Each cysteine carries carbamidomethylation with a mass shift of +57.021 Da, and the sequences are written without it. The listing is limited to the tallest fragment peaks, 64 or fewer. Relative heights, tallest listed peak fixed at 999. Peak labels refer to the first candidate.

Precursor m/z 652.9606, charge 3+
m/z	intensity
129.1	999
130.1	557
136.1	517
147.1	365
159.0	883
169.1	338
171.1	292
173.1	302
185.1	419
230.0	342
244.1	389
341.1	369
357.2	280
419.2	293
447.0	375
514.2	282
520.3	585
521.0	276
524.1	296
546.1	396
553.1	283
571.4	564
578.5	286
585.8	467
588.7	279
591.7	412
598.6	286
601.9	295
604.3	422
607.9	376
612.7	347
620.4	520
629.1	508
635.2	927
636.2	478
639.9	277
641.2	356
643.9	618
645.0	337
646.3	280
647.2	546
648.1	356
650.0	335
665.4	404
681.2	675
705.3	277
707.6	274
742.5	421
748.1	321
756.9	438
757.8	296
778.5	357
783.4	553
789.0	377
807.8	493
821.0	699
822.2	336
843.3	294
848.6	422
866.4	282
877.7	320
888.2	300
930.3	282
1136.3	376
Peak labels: y1 +K 147.1; y4 +SQG 419.2; y5 +T 520.3; y6 +D 635.2; b2 +TQ 230.0; b6 681.2; b6++ 341.1; b7 +P 778.5; b8++ +D 447.0; b10 +EN 1136.3; b15++ 877.7; y1-H2O 129.1; y9-H2O++ or y9-NH3++ 524.1; precursor-H2O+++ 647.2; imm W 159.0; y6 isotope 636.2
Assignment: TQVHQSPDENWDTSQGK (very strong)
Modified residues: none | Precursor mass error: -0.5 ppm | Intensity explained: 31% | Bond coverage: 10 of 16 | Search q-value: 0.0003 | Species: Drosophila melanogaster | Residues whose order the peaks leave open: T1-Q2, V3-S6, E9-N10, S14-Q15

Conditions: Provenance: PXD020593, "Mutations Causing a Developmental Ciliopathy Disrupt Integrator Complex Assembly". The study covers Drosophila melanogaster and Homo sapiens. Digestion: trypsin. The instrument in this experiment was Orbitrap Fusion. Expect fragment mass errors of up to 0.5 m/z.